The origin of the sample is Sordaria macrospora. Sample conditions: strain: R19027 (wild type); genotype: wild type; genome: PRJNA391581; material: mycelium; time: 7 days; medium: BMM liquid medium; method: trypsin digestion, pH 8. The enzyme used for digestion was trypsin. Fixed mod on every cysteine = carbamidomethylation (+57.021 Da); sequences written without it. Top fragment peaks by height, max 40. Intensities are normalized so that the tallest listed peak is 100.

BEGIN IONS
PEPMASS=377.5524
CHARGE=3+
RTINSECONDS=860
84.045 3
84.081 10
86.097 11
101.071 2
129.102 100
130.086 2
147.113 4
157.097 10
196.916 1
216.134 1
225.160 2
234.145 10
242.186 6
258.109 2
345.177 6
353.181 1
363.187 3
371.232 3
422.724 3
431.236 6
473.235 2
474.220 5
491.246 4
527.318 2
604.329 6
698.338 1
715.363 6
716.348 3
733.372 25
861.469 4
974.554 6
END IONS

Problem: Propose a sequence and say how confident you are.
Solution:
- GVLKEIQESK | 99%

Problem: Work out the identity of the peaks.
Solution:
imm(E-H2O) 84.045
imm(K-NH3) 84.081
imm(L/I) 86.097
imm(Q) 101.071
a2 129.102
y1-NH3 130.086
y1 147.113
b2 157.097
y2-H2O 216.134
y2 234.145
a3 242.186
QE internal 258.109
y3-H2O 345.177
y3 363.187
y7-NH3²⁺ 422.724
y7²⁺ 431.236
y4-H2O 473.235
y4-NH3 474.220
y4 491.246
b5 527.318
y5 604.329
y6-H2O 715.363
y6-NH3 716.348
y6 733.372
y7 861.469
y8 974.554

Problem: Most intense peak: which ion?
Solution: The identity of the m/z 129.102 peak is a2: the first 2 residues (GV), charge 1+, minus CO.